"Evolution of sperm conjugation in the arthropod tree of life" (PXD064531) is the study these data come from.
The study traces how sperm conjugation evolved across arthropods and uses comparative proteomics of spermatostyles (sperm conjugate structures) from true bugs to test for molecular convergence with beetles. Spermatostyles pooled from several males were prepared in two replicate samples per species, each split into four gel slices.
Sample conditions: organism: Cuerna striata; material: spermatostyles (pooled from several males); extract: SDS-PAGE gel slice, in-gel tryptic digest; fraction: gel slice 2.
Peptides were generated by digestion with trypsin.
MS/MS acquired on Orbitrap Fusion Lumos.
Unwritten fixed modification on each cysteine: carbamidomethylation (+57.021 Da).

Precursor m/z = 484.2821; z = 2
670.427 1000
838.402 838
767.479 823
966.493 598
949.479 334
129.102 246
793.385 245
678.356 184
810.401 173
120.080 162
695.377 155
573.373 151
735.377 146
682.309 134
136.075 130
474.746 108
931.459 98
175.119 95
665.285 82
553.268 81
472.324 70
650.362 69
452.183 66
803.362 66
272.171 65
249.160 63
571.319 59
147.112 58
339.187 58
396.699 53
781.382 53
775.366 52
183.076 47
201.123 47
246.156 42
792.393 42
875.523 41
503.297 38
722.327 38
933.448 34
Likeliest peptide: (+42.01)-SAPPTLLAR 99%
PTMs: acetylation on the N-terminus; Molecular formula: C43H74N12O13; Theoretical neutral mass: 966.5498 Da; Matched intensity: 33%; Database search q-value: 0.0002; Neutral mass: 966.550 Da; Stretches of unproven order: S1-A2
Peak annotations: y1 (175.12); b2-H2O (183.08); y2 (246.16); y4 (472.32); y5 (573.37); y6 (670.43); y7 (767.48)